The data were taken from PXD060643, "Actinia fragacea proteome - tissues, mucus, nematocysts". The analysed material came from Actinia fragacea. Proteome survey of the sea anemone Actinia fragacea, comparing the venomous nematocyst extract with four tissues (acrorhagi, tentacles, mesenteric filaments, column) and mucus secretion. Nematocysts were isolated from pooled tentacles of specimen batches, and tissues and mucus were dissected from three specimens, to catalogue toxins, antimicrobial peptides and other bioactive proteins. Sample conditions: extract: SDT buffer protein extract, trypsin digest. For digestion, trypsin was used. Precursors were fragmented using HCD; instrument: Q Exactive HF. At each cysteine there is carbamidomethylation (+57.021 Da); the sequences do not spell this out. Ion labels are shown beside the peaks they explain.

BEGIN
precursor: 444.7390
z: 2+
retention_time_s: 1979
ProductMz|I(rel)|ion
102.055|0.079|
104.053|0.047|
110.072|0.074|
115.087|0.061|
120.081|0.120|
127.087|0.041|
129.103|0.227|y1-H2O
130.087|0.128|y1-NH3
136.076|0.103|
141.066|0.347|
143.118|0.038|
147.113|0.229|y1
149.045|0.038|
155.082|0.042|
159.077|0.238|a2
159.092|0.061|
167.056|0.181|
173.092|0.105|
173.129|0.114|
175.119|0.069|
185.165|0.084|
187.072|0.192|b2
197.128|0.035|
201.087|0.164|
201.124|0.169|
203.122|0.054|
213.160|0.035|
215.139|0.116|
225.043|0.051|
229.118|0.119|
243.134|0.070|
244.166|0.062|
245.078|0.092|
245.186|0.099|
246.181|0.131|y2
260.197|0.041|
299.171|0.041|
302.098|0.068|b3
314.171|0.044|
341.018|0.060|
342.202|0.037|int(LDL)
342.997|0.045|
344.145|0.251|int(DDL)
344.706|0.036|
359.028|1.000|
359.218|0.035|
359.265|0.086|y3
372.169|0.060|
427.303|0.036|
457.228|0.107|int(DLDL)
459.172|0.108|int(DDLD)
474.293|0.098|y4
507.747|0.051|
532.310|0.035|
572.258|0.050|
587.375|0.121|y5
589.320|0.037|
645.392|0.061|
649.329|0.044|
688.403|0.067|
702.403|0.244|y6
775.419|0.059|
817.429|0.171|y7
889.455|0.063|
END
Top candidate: ADDLDLVK [confident]
Modifications: none | Formula: C38H65N9O15 | Precursor error: +3.9 ppm | Share of listed intensity explained: 35% | Bonds covered: 7 of 7 | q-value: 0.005 | From protein: Nucleobindin-2-like (LOC116300255, A0A6P8IEY0) | Peptide ends: one end was not made by the enzyme